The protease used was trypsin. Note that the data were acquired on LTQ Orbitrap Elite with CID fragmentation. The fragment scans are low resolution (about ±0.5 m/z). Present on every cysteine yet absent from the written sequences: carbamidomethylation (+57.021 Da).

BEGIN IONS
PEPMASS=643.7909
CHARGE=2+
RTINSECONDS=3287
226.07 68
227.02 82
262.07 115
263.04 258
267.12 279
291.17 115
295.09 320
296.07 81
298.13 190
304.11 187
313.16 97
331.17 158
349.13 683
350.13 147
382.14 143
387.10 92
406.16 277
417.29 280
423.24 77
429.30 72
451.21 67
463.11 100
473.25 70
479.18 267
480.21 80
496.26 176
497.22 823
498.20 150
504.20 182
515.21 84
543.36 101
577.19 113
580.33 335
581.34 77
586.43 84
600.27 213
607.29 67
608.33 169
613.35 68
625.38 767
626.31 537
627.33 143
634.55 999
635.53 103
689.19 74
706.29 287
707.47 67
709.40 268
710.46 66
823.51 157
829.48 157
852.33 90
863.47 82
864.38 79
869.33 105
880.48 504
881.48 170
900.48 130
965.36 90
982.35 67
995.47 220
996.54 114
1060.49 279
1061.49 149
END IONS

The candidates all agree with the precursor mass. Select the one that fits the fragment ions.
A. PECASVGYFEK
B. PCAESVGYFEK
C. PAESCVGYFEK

Option: A; peptide: PECASVGYFEK. Matched b and y ions: 9 for A, 6 for B and 5 for C.

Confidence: 95%
Peak annotations: 227.02 -> b2, 387.10 -> b3, 406.16 -> y3-17 or y7-18(2+), 423.24 -> y3, 586.43 -> y4, 634.55 -> precursor-18(2+), 829.48 -> y7, 900.48 -> y8, 1060.49 -> y9, 1061.49 -> y9 iso1